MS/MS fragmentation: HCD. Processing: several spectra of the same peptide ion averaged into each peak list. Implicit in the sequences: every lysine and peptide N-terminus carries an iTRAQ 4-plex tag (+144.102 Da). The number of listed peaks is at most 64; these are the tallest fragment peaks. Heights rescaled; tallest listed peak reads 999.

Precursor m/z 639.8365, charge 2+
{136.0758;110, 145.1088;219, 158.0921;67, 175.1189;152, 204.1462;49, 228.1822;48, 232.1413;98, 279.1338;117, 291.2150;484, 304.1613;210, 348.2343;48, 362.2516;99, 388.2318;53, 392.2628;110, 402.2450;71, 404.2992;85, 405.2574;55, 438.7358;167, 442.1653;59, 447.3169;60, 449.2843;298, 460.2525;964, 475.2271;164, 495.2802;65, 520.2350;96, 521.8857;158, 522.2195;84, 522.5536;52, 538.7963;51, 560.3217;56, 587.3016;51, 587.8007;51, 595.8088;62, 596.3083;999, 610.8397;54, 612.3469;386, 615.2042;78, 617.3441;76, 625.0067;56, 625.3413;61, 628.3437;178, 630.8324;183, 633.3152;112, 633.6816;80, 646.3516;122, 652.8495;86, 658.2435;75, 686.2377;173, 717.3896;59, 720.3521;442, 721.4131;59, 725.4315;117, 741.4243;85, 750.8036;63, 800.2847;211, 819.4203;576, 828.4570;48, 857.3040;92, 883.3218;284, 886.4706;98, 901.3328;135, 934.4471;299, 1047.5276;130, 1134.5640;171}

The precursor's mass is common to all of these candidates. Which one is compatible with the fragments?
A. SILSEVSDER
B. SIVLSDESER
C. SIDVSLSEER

SIDVSLSEER, labeled C. In terms of matched b and y ions, the counts are 5 for A, 6 for B and 11 for C.

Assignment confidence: 99%
Annotation: 145.1088 [cleaved tag] | 158.0921 [y1-NH3] | 175.1189 [y1] | 204.1462 [a1] | 232.1413 [b1] | 304.1613 [y2] | 460.2525 [b3] | 520.2350 [y4] | 628.3437 [b5-H2O] | 630.8324 [prec-H2O^2+] | 633.3152 [y5] | 646.3516 [b5] | 720.3521 [y6] | 741.4243 [b6-H2O] | 819.4203 [y7] | 828.4570 [b7-H2O] | 934.4471 [y8] | 1047.5276 [y9]